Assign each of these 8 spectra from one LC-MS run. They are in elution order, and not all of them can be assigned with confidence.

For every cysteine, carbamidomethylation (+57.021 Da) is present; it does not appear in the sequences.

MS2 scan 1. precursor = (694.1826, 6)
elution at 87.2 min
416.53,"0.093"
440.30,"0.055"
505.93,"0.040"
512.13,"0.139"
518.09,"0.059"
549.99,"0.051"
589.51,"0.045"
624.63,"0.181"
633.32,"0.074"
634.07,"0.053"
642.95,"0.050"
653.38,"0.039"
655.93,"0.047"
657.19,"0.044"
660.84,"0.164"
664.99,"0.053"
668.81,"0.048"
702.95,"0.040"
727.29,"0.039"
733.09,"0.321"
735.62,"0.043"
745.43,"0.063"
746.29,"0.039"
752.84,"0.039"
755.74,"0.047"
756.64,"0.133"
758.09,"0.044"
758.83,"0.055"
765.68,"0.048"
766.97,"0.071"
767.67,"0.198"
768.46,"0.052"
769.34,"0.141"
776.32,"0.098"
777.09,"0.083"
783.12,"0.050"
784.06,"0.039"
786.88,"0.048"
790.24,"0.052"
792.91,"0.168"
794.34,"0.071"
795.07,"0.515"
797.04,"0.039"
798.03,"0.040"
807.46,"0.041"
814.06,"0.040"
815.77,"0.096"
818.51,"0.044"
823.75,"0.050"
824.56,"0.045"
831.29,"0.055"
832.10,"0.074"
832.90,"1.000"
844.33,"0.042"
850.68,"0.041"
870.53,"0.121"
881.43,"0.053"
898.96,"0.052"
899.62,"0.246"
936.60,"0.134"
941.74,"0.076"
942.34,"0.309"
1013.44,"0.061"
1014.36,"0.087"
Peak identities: 756.64 -> y20+++ | 795.07 -> y21+++ +D | 832.90 -> y22+++ +I | 870.53 -> y23+++ +L | 936.60 -> b9 | 733.09 -> y19+++ or b14++
First choice: DKKN[Deamidated]GAYTGENSAQSLIDAGITYTLTGHSERRTIFKES (20%) or DKKNGAYTGENSAQSLIDAGITYTLTGHSERR[Deamidated]TIFKES (10%) or DKKNGAYTGENSAQSLIDAGITYTLTGHSERRTIFKES selected as M+1 (10%) or DKKNGAYTGENSAQ[Deamidated]SLIDAGITYTLTGHSERRTIFKES (5%)
Measured neutral mass: 4159.052 Da

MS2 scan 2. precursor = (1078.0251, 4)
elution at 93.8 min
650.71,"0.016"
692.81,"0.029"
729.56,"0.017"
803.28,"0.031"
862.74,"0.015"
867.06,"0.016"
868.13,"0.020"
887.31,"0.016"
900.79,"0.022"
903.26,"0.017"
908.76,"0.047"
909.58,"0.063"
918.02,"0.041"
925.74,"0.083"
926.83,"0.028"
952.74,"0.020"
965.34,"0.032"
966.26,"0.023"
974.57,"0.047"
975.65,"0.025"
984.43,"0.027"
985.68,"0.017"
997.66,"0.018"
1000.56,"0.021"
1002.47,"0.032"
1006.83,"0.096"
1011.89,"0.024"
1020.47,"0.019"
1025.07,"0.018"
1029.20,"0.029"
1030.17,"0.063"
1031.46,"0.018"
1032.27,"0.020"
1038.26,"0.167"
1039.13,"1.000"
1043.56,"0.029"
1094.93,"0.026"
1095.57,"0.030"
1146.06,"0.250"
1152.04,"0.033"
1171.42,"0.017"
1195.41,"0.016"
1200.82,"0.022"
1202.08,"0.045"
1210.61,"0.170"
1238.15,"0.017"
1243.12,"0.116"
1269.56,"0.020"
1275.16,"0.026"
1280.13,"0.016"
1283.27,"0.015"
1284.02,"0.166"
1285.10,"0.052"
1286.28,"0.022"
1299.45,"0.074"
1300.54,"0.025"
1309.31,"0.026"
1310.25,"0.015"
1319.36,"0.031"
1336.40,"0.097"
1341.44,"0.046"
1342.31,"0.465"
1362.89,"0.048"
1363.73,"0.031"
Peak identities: 925.74 -> y15++ | 1210.61 -> y20++ | 1284.02 -> y21++ +F | 1319.36 -> y22++ +A | 1362.89 -> y23++ +S
First choice: DAVPAEGSEREQWESAFETIPEPLTKKEREEFLATCK selected as M+1 (90%)
Measured neutral mass: 4308.071 Da (M+1 peak)

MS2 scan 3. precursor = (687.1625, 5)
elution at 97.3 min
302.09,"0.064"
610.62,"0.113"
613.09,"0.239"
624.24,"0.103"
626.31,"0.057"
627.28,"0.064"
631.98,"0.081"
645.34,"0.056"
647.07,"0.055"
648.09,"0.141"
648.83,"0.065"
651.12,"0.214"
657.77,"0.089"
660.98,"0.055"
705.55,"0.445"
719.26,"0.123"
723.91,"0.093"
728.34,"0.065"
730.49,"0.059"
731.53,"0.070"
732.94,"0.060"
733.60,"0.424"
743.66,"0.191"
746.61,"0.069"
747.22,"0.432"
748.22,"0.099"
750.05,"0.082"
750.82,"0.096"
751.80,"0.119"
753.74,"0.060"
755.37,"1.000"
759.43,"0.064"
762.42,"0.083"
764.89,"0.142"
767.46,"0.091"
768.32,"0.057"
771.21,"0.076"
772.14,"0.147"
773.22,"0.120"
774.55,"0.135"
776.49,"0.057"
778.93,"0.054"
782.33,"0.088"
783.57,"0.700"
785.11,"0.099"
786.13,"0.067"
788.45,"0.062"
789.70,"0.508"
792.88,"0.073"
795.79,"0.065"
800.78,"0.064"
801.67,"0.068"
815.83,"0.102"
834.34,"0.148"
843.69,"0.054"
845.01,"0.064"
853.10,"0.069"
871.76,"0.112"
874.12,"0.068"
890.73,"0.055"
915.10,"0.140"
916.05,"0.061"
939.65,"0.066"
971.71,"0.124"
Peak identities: 871.76 -> y14++ | 915.10 -> y15++ +S | 610.62 -> y15+++ | 302.09 -> b3 +DGE | 762.42 -> b7 | 728.34 -> y6-H2O | 971.71 -> y16++ or y8
First choice: DGELSIFARQCVLLSPCLRMLPKEHYGLK selected as M+1 (85%)
Measured neutral mass: 3430.776 Da (M+1 peak)

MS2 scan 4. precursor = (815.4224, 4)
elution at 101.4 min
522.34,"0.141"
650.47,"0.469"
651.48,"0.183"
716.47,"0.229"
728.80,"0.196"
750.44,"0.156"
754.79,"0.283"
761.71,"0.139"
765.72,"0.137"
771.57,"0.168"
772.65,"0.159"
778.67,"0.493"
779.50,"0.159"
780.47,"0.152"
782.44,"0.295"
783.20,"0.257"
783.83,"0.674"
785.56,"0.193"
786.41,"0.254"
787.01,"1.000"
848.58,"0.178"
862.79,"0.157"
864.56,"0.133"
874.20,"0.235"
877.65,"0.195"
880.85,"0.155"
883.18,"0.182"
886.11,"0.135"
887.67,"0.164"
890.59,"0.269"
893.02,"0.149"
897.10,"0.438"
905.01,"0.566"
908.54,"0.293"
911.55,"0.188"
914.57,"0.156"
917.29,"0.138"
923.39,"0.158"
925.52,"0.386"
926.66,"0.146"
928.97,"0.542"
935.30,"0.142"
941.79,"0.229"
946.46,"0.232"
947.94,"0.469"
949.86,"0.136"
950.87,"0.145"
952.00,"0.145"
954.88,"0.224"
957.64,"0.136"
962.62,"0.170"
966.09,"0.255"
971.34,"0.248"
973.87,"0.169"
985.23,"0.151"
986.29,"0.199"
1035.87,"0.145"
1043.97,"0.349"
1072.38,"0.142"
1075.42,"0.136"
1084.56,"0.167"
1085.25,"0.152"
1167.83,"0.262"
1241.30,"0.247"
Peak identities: 650.47 -> y5 | 778.67 -> y6 +K | 925.52 -> y7 +F | 914.57 -> y15++ | 971.34 -> y16++ +I | 1035.87 -> y17++ +E | 716.47 -> b7 | 946.46 -> b9 +DD | 1075.42 -> b10 +E | 886.11 -> b16++ | 651.48 -> y5 isotope | 779.50 -> y6 isotope | 926.66 -> y7 isotope
First choice: DGSRNVSDDELEIARIQGETFFKTVFRK selected as M+1 (99%)
Measured neutral mass: 3257.660 Da (M+1 peak)

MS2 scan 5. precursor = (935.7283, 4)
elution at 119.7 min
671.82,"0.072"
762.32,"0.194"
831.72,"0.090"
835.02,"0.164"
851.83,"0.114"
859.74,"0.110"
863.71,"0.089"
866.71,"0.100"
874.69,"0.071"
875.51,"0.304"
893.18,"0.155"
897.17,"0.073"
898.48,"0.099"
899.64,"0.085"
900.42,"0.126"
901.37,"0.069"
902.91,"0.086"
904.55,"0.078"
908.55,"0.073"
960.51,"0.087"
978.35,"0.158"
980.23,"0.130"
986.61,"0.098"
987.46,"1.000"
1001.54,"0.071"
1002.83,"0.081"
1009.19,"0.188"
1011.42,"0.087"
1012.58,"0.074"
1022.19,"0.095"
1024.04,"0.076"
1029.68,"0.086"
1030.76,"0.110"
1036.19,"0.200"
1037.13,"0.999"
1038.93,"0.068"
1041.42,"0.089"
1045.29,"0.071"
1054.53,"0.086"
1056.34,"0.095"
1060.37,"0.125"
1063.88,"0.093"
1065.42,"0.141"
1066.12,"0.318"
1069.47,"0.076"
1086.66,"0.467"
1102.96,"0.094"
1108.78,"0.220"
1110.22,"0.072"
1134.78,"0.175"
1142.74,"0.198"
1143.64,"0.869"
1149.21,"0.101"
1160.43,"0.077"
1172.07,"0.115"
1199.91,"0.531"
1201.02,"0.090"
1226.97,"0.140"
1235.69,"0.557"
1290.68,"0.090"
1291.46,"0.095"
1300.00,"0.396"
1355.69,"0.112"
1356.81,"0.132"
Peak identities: 987.46 -> y17++ | 1199.91 -> y21++ | 1355.69 -> y24++ +LQA | 671.82 -> b12++ | 835.02 -> b15++ +LNV | 1045.29 -> b19++ | 900.42 -> b8-NH3 | 901.37 -> b8-NH3 isotope
First choice: [Acetyl]-MDEKGLSNILQALNVVHSPESSRETRFSAQQLL (25%)
Measured neutral mass: 3738.884 Da

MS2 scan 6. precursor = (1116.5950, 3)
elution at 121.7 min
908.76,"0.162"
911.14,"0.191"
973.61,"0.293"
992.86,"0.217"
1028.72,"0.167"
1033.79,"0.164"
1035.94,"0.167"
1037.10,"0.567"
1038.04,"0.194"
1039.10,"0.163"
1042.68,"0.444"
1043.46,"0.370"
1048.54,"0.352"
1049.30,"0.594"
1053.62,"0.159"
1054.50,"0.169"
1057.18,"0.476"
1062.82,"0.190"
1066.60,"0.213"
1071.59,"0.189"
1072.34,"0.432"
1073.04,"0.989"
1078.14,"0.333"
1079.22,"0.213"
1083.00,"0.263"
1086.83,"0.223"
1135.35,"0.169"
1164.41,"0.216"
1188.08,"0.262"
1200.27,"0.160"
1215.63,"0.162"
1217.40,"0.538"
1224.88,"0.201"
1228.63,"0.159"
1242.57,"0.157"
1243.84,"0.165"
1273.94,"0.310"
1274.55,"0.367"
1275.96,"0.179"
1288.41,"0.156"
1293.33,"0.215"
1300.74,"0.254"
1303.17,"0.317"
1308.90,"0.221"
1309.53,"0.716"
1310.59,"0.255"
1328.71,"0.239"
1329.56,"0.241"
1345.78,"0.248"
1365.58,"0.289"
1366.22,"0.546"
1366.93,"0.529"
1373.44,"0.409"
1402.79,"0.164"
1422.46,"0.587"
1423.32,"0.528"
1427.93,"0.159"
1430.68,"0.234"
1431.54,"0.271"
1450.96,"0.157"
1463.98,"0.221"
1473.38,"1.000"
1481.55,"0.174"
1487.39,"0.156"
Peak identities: 1274.55 -> y12 | 1402.79 -> y13 +K | 1078.14 -> y28+++ | 908.76 -> b15++ | 1037.10 -> b17++ +EK | 1217.40 -> b20++ +CAE | 1273.94 -> b21++ +L | 1309.53 -> b22++ +A | 1422.46 -> b24++ +IL
First choice: DQINPEIKRWFAFAVEKCAELAILTKAAN selected as M+1 (85%)
Measured neutral mass: 3346.763 Da (M+1 peak)

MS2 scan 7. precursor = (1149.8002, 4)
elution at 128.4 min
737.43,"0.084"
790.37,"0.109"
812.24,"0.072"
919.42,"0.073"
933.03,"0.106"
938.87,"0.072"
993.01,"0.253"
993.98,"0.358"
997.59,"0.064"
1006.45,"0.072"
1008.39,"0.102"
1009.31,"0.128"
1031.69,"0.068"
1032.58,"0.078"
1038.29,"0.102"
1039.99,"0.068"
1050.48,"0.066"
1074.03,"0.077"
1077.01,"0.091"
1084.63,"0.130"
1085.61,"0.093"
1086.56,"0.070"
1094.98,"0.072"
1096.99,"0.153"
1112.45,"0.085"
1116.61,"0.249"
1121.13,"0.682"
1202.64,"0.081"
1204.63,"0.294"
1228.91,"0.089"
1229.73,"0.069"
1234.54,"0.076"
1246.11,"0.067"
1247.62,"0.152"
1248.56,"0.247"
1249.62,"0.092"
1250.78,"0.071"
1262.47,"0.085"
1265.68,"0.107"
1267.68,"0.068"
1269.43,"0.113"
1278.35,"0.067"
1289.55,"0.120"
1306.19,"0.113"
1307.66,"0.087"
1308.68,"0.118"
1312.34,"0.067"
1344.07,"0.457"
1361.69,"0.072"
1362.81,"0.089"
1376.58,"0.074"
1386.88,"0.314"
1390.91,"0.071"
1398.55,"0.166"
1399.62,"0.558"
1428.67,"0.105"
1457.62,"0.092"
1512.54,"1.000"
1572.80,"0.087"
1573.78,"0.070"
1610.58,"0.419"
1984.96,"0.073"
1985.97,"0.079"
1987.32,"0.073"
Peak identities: 790.37 -> y6 | 1031.69 -> y8 +LK | 1265.68 -> y10 +SF | 1428.67 -> y11 +Y | 1984.96 -> y16 | 993.01 -> y16++ | 1398.55 -> y23++ | 933.03 -> y23+++ | 1008.39 -> y25+++ +PE | 1116.61 -> y28+++ +KPV | 1202.64 -> y30+++ +EE | 1376.58 -> b11 | 737.43 -> b12++ +P | 1572.80 -> b13 +V | 1247.62 -> y10-H2O | 1573.78 -> b13 isotope | 1985.97 -> y16 isotope
First choice: DPLLKYMEEEKPVPEPYEYGSDGPECLYSFLKKFGYIY selected as M+2 (90%)
Measured neutral mass: 4595.172 Da (M+2 peak)

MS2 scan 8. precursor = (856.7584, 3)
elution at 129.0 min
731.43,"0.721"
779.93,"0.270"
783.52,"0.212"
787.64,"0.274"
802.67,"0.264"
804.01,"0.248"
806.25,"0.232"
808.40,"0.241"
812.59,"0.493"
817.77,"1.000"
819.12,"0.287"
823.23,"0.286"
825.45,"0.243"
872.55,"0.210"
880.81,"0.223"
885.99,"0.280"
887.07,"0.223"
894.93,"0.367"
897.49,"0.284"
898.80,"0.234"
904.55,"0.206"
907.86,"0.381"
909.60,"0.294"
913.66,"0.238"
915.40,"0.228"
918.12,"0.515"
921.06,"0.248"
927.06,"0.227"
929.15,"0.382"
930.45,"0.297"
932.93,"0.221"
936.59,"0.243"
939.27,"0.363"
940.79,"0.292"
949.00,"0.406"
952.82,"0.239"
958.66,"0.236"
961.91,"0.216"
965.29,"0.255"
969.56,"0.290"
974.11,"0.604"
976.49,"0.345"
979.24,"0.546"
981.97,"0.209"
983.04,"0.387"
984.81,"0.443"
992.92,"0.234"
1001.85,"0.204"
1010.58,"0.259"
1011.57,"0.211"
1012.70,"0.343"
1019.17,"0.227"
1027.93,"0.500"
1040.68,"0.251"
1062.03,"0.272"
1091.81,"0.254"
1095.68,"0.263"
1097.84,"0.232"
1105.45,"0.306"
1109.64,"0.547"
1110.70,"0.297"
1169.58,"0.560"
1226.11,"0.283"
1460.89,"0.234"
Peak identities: 915.40 -> y8 | 1012.70 -> y9 +P | 804.01 -> y14++ | 1027.93 -> y18++ | 984.81 -> b18++ | 1105.45 -> b20++ +LE | 1169.58 -> b21++ +K | 1226.11 -> b22++ +I | 897.49 -> y8-H2O
First choice: DQAAEFATQMFNSN[Deamidated]PSINLEKIV (15%) or DQAAEFATQMFN[Deamidated]SNPSINLEKIV (15%) or DQAAEFATQMFNSNPSINLEKIV selected as M+1 (10%)
A deamidated peptide is hard to tell from a heavier isotope of the unmodified one.
Measured neutral mass: 2567.253 Da

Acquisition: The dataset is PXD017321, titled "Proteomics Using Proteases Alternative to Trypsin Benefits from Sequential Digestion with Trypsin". Taxon: Schizosaccharomyces pombe OY26. Instrument: LTQ Orbitrap Elite (fragmentation by CID). Fragment m/z values are accurate only to about 0.5.